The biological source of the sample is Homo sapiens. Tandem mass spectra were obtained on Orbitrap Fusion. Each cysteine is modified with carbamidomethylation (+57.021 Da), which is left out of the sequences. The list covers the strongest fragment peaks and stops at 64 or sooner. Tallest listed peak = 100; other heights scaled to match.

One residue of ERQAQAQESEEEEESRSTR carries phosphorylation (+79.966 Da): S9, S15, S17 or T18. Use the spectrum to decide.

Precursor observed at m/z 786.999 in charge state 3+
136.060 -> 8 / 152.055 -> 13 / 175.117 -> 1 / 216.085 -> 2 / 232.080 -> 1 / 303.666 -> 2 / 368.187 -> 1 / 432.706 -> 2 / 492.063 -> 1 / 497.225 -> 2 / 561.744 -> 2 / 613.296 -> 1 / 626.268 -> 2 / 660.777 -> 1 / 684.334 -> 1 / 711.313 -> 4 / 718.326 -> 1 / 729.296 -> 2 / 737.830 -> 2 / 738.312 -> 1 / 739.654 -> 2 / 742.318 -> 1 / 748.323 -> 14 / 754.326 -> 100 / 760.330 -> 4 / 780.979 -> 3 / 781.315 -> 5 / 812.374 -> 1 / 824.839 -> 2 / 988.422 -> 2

The modification is assigned to S9: ERQAQAQES[Phospho]EEEEESRSTR. A modification at S9 accounts for y5++ at 303.666, y7++ at 432.706 and y8++ at 497.225, whereas one at S15 does not. Take y5++ at 303.666, y7++ at 432.706 and y8++ at 497.225: this evidence fits S9 and not S17. Compatible with y5++ at 303.666, y7++ at 432.706 and y8++ at 497.225: S9. Not compatible: T18.

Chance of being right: 0.99
Ion assignments: 754.326 is parent-H3PO4+++ | 781.315 is parent-NH3+++ | 780.979 is parent-H2O+++ | 303.666 is y5++ | 432.706 is y7++ | 497.225 is y8++ | 824.839 is y14-H3PO4++ | 626.268 is y10++ | 561.744 is y9++ | 988.422 is y17-H3PO4++ | 175.117 is y1 | 684.334 is b6 | 613.296 is b5 | 660.777 is y11-H3PO4++ | 368.187 is y6++